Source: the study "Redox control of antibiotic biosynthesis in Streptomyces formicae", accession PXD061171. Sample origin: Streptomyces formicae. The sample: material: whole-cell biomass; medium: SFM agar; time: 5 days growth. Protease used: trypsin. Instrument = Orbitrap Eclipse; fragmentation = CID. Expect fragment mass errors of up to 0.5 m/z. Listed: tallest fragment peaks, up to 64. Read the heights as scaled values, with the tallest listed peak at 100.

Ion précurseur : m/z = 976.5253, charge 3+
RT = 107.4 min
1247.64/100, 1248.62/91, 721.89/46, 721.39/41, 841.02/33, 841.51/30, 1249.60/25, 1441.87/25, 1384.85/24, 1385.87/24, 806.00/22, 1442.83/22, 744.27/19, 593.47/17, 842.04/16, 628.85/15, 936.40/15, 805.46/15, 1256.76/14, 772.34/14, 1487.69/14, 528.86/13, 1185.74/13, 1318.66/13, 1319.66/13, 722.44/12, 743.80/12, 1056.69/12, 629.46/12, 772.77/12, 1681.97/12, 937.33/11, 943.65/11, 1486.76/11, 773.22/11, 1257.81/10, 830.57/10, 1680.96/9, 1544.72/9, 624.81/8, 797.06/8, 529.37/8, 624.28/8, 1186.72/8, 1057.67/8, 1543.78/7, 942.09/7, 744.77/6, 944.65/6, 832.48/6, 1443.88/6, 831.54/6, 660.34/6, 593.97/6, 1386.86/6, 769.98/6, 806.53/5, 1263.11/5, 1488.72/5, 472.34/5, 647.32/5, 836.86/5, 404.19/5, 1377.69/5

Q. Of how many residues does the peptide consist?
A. Residue count: 24.

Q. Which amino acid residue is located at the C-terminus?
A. Residue: arginine (R).

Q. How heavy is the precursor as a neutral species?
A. Subtract 1.00728 from the m/z and multiply the result by 3: 2926.554 Da.

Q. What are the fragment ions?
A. y10 1247.64 | y10 isotope 1248.62 | b11^2+ 721.39 | b14^2+ 841.02 | b11 1441.87 | b10 1384.85 | b10 isotope 1385.87 | b11 isotope 1442.83 | y13^2+ 744.27 | y7 936.40 | b13^2+ 805.46 | b9 1256.76 | y14^2+ 772.34 | b7^2+ 528.86 | b8 1185.74 | y11 1318.66 | y11 isotope 1319.66 | b7 1056.69 | b14 isotope 1681.97 | y7 isotope 937.33 | b6 943.65 | y13 1486.76 | b9 isotope 1257.81 | b5 830.57 | b14 1680.96 | y14 isotope 1544.72 | y10^2+ 624.28 | b8 isotope 1186.72 | b7 isotope 1057.67 | y14 1543.78 | b6 isotope 944.65 | b5 isotope 831.54 | b12^2+ 769.98 | b6^2+ 472.34 | y5 647.32 | y15^2+ 836.86 | y3 404.19

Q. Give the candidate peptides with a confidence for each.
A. [TMTpro]-LLLADLLEAQGPAAPTLC[Carbamidomethyl]EGWQTR (99%)

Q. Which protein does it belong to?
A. Uncharacterized protein (KY5_2021, A0A291Q5P7), residues 10 to 33.

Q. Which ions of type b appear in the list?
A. b5, b6, b7, b8, b9, b10, b11, b12, b13 and b14.

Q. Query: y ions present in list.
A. y3, y5, y7, y10, y11, y13, y14 and y15.